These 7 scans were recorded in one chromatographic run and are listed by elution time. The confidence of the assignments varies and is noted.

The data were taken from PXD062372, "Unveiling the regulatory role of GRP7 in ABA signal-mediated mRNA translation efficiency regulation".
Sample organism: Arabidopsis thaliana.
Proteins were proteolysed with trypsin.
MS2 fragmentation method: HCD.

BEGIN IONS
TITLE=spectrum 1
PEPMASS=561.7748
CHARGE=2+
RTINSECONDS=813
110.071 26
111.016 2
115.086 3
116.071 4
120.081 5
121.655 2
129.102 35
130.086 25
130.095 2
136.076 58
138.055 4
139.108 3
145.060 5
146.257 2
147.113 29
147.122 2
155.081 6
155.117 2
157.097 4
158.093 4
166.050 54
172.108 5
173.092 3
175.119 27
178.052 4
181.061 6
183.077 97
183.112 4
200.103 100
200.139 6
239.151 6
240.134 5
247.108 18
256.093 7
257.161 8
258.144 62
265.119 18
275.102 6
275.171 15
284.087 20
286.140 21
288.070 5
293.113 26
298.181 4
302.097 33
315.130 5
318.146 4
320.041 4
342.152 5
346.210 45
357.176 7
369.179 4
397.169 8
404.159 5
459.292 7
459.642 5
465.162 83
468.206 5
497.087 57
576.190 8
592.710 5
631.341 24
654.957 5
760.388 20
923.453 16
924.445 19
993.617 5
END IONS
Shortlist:
1. AQYED[Carbamidomethyl]IAQK (medium, 75%)
Peaks accounted for: 200.103 [b2]; 183.077 [b2-NH3]; 465.162 [internal YED[Carbamidomethyl]]; 258.144 [y2-NH3]; 136.076 [immonium Y]; 346.210 [y3]; 129.102 [y1-H2O]; 302.097 [internal ED[Carbamidomethyl]]; 147.113 [y1]; 293.113 [internal YE]; 130.086 [y1-NH3]; 631.341 [y5]; 286.140 [internal D[Carbamidomethyl]I]; 284.087 [internal ED[Carbamidomethyl]-H2O]; 760.388 [y6]; 265.119 [internal YE-CO]; 923.453 [y7]; 275.171 [y2]; 257.161 [y2-H2O]; 357.176 [internal D[Carbamidomethyl]IA]; 459.292 [y4]; 275.102 [internal YE-H2O]; 172.108 [a2]

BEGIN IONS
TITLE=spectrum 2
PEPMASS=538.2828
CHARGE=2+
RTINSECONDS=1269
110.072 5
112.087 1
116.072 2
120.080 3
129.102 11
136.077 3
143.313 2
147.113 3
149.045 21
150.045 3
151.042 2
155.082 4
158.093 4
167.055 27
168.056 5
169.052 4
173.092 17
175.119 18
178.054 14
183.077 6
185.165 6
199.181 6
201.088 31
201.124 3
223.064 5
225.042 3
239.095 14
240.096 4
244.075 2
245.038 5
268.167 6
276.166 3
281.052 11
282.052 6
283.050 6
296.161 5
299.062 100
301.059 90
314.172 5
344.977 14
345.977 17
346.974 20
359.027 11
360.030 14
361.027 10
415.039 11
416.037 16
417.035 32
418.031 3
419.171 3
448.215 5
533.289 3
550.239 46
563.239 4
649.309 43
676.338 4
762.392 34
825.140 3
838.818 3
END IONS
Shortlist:
1. EAILVNC[Propionamide]SR (medium, 75%)
Peaks accounted for: 550.239 [y4]; 649.309 [y5]; 762.392 [y6]; 201.088 [b2]; 175.119 [y1]; 173.092 [a2]; 183.077 [b2-H2O]; 296.161 [b3-H2O]; 314.172 [b3]; 158.093 [y1-NH3]; 419.171 [y3-NH3]; 112.087 [immonium R-NH3]

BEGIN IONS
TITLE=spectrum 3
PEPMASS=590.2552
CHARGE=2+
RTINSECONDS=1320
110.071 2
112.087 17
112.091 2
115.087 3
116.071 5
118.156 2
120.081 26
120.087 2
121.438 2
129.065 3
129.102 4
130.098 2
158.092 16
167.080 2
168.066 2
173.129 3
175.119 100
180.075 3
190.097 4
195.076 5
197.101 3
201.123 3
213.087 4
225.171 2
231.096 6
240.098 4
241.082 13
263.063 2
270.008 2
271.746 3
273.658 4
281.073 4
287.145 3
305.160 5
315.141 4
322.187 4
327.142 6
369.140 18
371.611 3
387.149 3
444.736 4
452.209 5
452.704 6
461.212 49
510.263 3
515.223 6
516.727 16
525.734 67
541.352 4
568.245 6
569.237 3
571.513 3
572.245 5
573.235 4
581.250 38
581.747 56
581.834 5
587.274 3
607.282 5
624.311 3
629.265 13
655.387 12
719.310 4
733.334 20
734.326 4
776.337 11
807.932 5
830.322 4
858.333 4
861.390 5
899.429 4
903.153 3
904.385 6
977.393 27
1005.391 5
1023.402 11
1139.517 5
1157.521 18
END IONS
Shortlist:
1. EEQFNSTFR with a sodium ion in place of a proton (+21.982 Da) (unlocalised) (fairly high, 90%)
Peaks accounted for: 175.119 [y1]; 581.747 [prec-NH3 2+]; 581.250 [prec-H2O 2+]; 977.393 [a8]; 120.081 [immonium F]; 112.087 [immonium R-NH3]; 158.092 [y1-NH3]; 305.160 [y2-NH3]; 607.282 [y5-NH3]; 1005.391 [b8]; 830.322 [a7]; 899.429 [y7]; 281.073 [b2]; 858.333 [b7]; 322.187 [y2]; 624.311 [y5]; 510.263 [y4]; 263.063 [b2-H2O]

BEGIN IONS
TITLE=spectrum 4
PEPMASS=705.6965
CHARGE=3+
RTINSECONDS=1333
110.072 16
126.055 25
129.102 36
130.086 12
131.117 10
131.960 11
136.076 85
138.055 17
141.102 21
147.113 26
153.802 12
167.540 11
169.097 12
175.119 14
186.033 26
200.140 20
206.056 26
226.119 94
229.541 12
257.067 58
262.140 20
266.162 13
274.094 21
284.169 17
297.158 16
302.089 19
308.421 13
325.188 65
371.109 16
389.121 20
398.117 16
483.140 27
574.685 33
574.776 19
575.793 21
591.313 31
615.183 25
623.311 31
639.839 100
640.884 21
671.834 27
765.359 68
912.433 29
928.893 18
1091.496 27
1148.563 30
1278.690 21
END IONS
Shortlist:
1. APQVYTIPPPKEQM[Oxidation]AK[Carboxymethyl]DK (very low, 20%)
2. APQVYTIPPPK[Carboxymethyl]EQM[Oxidation]AKDK (very low, 15%)
The peaks do not settle the modification site.
Peaks accounted for for the first candidate: 639.839 [y11-CH4SO 2+]; 136.076 [immonium Y]; 325.188 [internal PQV]; 129.102 [y1-H2O]; 591.313 [y10-CH4SO 2+]; 623.311 [y10 2+]; 1148.563 [y9]; 671.834 [y11 2+]; 147.113 [y1]; 141.102 [a2]; 262.140 [y2]; 297.158 [b3]; 130.086 [y1-NH3]; 169.097 [b2]

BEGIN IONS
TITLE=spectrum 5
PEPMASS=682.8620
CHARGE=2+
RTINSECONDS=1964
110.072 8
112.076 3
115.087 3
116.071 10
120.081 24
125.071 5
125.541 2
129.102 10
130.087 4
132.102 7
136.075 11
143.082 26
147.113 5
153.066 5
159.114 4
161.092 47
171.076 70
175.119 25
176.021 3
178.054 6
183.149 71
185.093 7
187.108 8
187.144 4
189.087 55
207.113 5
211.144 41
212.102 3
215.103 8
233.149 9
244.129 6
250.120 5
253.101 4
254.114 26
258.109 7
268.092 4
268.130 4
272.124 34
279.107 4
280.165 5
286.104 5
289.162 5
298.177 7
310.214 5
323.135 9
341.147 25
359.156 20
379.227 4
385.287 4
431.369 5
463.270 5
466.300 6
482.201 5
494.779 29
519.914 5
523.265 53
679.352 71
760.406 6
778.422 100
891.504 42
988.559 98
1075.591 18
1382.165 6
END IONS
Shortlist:
1. TSTSPIVK[Formyl]SFNR (fairly high, 90%)
Calculated mass: 1363.7096 Da | Error: -0.1 ppm | Matched intensity: 75% | Order not shown by the fragments: T1-S2, S9-F10
Peaks accounted for: 778.422 [y6]; 988.559 [y8]; 183.149 [internal PI-CO]; 679.352 [y5]; 171.076 [b2-H2O]; 189.087 [b2]; 523.265 [y4]; 161.092 [a2]; 891.504 [y7]; 211.144 [internal PI]; 272.124 [b3-H2O]; 494.779 [y8 2+]; 175.119 [y1]; 120.081 [immonium F]; 359.156 [b4-H2O]; 1075.591 [y9]; 298.177 [internal SPI]; 185.093 [internal SP]; 760.406 [y6-H2O]; 466.300 [internal PIVK[Formyl]]; 244.129 [internal K[Formyl]S]; 280.165 [internal SPI-H2O]; 310.214 [internal PIV]; 289.162 [y2]

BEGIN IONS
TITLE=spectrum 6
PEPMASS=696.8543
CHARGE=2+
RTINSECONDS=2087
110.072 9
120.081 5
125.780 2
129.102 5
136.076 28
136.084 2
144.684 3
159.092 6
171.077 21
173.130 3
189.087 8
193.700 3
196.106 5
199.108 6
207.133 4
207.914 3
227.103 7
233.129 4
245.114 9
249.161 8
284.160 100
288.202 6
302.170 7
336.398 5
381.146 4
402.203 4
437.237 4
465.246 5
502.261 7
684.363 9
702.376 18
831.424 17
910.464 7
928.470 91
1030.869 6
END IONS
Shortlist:
1. STLYPESIRTPE (high, 99%)
Calculated mass: 1391.6933 Da | Error: +0.6 ppm | Matched intensity: 77% | Termini: one end was not made by the enzyme | Order not shown by the fragments: S1-T2, S7-I8, R9-T10, P11-E12
Peaks accounted for: 284.160 [b3-H2O]; 928.470 [y8]; 136.076 [immonium Y]; 171.077 [b2-H2O]; 702.376 [y6]; 831.424 [y7]; 684.363 [y6-H2O]; 245.114 [y2]; 189.087 [b2]; 302.170 [b3]; 910.464 [y8-H2O]; 227.103 [y2-H2O]; 502.261 [y4]; 199.108 [internal TP]

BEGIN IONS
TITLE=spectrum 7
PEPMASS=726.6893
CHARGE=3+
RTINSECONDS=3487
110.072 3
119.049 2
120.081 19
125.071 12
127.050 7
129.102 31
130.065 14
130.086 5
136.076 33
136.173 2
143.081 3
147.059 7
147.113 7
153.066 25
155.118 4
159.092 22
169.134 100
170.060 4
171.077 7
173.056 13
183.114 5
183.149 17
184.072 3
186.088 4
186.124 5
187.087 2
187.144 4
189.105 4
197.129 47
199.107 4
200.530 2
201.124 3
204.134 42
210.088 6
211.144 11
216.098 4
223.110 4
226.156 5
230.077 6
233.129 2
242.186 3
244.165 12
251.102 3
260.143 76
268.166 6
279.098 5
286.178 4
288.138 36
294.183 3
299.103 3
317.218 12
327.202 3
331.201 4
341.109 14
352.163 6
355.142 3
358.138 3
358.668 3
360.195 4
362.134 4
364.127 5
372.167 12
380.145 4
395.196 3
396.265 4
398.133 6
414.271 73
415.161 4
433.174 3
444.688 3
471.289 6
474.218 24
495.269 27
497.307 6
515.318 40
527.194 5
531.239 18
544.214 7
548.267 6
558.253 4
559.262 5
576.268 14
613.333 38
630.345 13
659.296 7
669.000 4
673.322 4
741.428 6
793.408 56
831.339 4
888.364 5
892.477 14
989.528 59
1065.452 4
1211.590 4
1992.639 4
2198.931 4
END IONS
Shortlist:
1. C[Propionamide]IWGQGDGSTIPVYDTPIGK (medium, 75%)
Peaks accounted for: 169.134 [internal PV-CO]; 260.143 [a2]; 414.271 [y4]; 989.528 [y9]; 793.408 [y7]; 197.129 [internal PV]; 204.134 [y2]; 515.318 [y5]; 288.138 [b2]; 136.076 [immonium Y]; 129.102 [y1-H2O]; 495.269 [y9 2+]; 474.218 [b3]; 159.092 [immonium W]; 531.239 [b4]; 183.149 [internal IP-CO]; 892.477 [y8]; 576.268 [internal PVYDT]; 630.345 [y6]; 173.056 [internal GD]; 317.218 [y3]; 372.167 [internal WGQ]; 211.144 [internal IP]; 147.113 [y1]; 147.059 [a1]; 659.296 [b5]; 497.307 [y5-H2O]; 268.166 [internal PIG]; 230.077 [internal GDG]; 186.124 [y2-H2O]; 888.364 [b8]; 279.098 [internal YD]; 130.086 [y1-NH3]; 186.088 [internal GQ]; 199.107 [internal TP]; 831.339 [b7]; 673.322 [internal PVYDTP]; 362.134 [internal YDT-H2O]; 380.145 [internal YDT]; 358.138 [internal GQGD]; 251.102 [internal YD-CO]